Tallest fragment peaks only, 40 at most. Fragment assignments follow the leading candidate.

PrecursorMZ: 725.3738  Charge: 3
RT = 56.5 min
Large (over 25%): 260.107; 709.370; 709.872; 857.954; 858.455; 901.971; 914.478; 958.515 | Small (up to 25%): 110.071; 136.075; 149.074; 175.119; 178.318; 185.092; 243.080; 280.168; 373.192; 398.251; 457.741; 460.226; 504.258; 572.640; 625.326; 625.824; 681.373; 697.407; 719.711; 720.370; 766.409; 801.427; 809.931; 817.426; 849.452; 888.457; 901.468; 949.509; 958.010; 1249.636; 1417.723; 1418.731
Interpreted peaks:
175.119 → y1+
720.370 → y6+
817.426 → y7+
914.478 → y8+
457.741 → y8++
1249.636 → y11+
625.326 → y11++
1417.723 → y13+
709.370 → y13++
857.954 → y16++
901.468 → y17++
958.010 → y18++
260.107 → b2+
373.192 → b3+
460.226 → b4+
849.452 → y16-NH3++
949.509 → y18-NH3++
243.080 → b2-NH3+
719.711 → precursor-NH3+++
185.092 → SP internal
504.258 → PAPTH internal
110.071 → imm H
136.075 → imm Y
625.824 → y11++ 13C
709.872 → y13++ 13C
1418.731 → y13+ 13C
Candidate: MQLSPSLPAPTHPPPPTYSR
Confidence in the match: probable, 90%
Modified residues: none | Molecular formula: C98H152N26O28S | Calculated monoisotopic mass: 2173.0990 Da | Precursor error: +0.3 ppm | Bonds covered: 9 of 19 | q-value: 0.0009 | Protein match: BY PROTMAP: gi|472587499|gb|EMS24995.1| mitochondrial protein [Rhodosporidium toruloides NP11] gi|647398548|emb|CDR42565.1| RHTO0S07e01288g1_1 [Rhodosporidium toruloides] (FGENESH: predicted gene_12.51, A0A0K3CNI4)

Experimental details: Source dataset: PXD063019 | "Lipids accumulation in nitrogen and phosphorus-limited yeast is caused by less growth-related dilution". The study's record names Yarrowia lipolytica and Rhodotorula toruloides. Protein cleavage by trypsin. Precursor fragmentation: HCD.